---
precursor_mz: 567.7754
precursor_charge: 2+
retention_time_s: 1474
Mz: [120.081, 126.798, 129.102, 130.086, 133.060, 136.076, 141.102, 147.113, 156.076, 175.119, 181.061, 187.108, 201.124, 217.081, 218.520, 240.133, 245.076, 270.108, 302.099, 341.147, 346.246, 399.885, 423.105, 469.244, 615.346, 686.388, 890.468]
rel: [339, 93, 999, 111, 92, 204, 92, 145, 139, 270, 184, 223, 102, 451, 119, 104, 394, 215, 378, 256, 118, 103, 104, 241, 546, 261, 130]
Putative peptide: DEGFAPGDAKK
Assignment confidence: confident
PTMs: none
Formula: C49H75N13O18
Error: +0.8 ppm
Explained intensity: 72%
Cleavages seen: 6 of 10
Order not shown by the fragments: D1-E2, P6-D8, A9-K10
Annotated peaks: 120.08 is immonium F, 129.10 is y1-H2O, 130.09 is y1-NH3, 147.11 is y1, 217.08 is a2, 245.08 is b2, 270.11 is int. PGD, 302.10 is b3, 341.15 is int. APGD, 346.25 is y3, 469.24 is int. PGDAK, 615.35 is y6, 686.39 is y7, 890.47 is y9

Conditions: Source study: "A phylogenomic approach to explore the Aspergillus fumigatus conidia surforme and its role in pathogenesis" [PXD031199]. Sample conditions: material: conidial surface peptides (trypsin shaving); medium: potato dextrose agar. Enzyme used for proteolysis: trypsin. Instrument | Q Exactive HF.